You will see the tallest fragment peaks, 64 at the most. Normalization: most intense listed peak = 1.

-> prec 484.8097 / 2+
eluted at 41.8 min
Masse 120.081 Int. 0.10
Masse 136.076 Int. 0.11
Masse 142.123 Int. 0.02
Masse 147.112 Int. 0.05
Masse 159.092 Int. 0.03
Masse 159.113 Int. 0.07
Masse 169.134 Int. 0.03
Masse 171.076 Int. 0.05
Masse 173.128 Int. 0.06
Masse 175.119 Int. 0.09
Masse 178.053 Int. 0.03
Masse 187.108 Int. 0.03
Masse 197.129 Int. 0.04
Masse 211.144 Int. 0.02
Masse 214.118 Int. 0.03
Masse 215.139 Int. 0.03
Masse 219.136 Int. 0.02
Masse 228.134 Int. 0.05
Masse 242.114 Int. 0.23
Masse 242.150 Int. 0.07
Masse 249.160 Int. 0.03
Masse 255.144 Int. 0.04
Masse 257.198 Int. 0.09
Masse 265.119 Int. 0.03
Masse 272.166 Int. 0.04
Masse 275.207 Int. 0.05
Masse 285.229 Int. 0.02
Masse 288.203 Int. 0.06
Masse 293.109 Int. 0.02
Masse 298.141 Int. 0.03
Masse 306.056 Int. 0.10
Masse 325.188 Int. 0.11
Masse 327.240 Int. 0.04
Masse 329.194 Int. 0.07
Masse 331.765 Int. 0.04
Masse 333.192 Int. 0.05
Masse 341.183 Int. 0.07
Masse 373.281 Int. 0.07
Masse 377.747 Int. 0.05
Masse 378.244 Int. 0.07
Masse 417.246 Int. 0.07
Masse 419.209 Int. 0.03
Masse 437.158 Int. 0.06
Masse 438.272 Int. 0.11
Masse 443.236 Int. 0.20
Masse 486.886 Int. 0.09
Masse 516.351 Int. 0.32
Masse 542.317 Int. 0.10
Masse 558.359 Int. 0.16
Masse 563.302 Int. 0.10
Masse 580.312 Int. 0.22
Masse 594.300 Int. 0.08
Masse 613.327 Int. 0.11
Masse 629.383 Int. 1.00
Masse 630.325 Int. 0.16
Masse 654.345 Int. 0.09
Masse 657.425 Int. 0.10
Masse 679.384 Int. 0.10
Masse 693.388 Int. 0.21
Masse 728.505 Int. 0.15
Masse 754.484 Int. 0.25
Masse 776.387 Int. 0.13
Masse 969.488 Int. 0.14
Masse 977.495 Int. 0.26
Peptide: ITPVQLLGK (fairly confident, 90%)
Modifications: none
Formula: C45H81N11O12
Calculated monoisotopic mass: 967.6066 Da
Protein match: Suppressor of forked domain-containing protein (CHLRE_12g506050v5, A0A2K3D2X4)
Taxon: Chlamydomonas reinhardtii
Neutral mass: 967.605 Da
Order taken from the database: I1-T2, Q5-G8
Peak annotations:
147.112	y1
558.359	y5
657.425	y6
754.484	y7
377.747	y7²⁺
215.139	b2
187.108	y2-NH3
197.129	b2-H2O

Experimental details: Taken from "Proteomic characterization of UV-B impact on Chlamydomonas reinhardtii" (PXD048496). Species of origin: Chlamydomonas reinhardtii. Sample details: material: cells, membrane-enriched pellet; treatment: UV-B; time: 16 h; medium: High Salt Medium. Proteins were subjected to digestion with trypsin. Mass spectrometer: Q Exactive HF.